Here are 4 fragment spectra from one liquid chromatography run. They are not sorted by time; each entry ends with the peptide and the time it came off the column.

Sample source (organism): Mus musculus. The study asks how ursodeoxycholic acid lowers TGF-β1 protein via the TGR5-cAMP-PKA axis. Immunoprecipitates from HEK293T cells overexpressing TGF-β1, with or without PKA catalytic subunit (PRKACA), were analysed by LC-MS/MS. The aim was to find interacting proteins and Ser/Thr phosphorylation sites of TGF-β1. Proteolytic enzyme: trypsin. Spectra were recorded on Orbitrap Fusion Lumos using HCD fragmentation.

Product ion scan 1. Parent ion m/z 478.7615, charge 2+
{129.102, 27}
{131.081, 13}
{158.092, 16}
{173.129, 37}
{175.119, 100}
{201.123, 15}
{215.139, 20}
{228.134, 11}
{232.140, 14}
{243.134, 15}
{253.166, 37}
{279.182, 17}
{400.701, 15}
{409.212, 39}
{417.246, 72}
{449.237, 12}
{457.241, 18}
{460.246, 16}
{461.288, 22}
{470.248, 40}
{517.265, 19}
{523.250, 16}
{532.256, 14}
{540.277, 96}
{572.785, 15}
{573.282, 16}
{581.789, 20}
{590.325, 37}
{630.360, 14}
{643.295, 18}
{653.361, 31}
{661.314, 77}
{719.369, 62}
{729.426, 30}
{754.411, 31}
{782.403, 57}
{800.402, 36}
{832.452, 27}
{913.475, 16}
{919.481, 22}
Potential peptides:
1. [Delta:H(2)C(2)]-LREDLER, 85%
Identified fragments:
175.119,y1
540.277,b4
661.314,y5
417.246,y3
782.403,b6
470.248,p-NH3 2+
409.212,y6 2+
754.411,a6
653.361,b5
215.139,internal-LE-CO
279.182,b2-NH3
158.092,y1-NH3
523.250,b4-NH3
243.134,internal-LE
400.701,y6-NH3 2+
RT: 16.4 min

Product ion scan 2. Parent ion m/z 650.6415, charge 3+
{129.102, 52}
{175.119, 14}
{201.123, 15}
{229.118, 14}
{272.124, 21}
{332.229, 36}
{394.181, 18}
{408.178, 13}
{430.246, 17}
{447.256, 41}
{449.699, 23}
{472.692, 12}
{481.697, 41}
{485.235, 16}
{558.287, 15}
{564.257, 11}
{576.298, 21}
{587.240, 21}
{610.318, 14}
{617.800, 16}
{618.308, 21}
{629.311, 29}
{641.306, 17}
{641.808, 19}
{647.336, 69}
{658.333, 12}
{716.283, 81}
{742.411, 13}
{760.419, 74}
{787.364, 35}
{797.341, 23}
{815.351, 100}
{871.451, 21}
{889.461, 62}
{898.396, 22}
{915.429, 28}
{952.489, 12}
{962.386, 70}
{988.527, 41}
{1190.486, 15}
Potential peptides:
1. EERGDEVM[Oxidation]VELAEN[Deamidated]GKK, 98%
Identified fragments:
815.351,b7
716.283,b6
760.419,y7
962.386,b8
647.336,y6
889.461,y8
129.102,y1-H2O
447.256,y4
988.527,y9
481.697,b8 2+
332.229,y3
629.311,p-CH4SO 3+
797.341,b7-H2O
576.298,y5
871.451,y8-H2O
587.240,b5
1190.486,b10
201.123,internal-EV-CO
558.287,y5-H2O
229.118,internal-EV
742.411,y7-H2O
408.178,b7 2+
472.692,b8-H2O 2+
RT: 16.8 min

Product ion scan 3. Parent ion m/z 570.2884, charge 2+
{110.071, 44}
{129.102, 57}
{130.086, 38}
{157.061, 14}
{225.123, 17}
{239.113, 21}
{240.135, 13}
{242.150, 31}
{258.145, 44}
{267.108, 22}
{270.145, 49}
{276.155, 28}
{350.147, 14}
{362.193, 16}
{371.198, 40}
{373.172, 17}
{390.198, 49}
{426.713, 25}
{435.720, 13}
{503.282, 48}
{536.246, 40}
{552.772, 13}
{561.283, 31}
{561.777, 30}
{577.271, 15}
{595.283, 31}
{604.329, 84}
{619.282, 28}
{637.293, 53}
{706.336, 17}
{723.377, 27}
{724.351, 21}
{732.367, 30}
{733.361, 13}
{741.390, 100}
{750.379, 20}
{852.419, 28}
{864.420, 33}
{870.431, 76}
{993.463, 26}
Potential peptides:
1. [Formyl]-QIEHTLNEK, 90%
Identified fragments:
741.390,y6
604.329,y5
870.431,y7
129.102,y1-H2O
637.293,b5
270.145,b2
390.198,y3
503.282,y4
258.145,y2-H2O
110.071,imm H
536.246,b4
371.198,y6 2+
130.086,y1-NH3
864.420,b7
561.283,p-H2O 2+
242.150,a2
732.367,b6-H2O
561.777,p-NH3 2+
852.419,y7-H2O
276.155,y2
619.282,b5-H2O
723.377,y6-H2O
993.463,b8
426.713,y7-H2O 2+
267.108,internal-EH
239.113,internal-HT
750.379,b6
373.172,y3-NH3
362.193,y6-H2O 2+
157.061,b1
435.720,y7 2+
RT: 17.0 min

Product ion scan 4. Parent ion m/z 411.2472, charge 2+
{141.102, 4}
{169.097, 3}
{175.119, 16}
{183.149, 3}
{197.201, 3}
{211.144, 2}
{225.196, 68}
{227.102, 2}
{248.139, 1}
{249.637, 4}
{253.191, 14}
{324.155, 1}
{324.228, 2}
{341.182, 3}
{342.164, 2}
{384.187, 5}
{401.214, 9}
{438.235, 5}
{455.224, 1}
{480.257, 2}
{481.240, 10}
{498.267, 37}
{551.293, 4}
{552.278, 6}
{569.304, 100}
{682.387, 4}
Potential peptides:
1. [Delta:H(2)C(2)]-IIAPPER, 85%
Identified fragments:
569.304,y5
225.196,a2
498.267,y4
175.119,y1
253.191,b2
481.240,y4-NH3
401.214,y3
552.278,y5-NH3
384.187,y3-NH3
551.293,y5-H2O
249.637,y4 2+
141.102,internal-AP-CO
682.387,y6
169.097,internal-AP
480.257,y4-H2O
324.228,b3
227.102,internal-PE
324.155,internal-PPE
RT: 29.8 min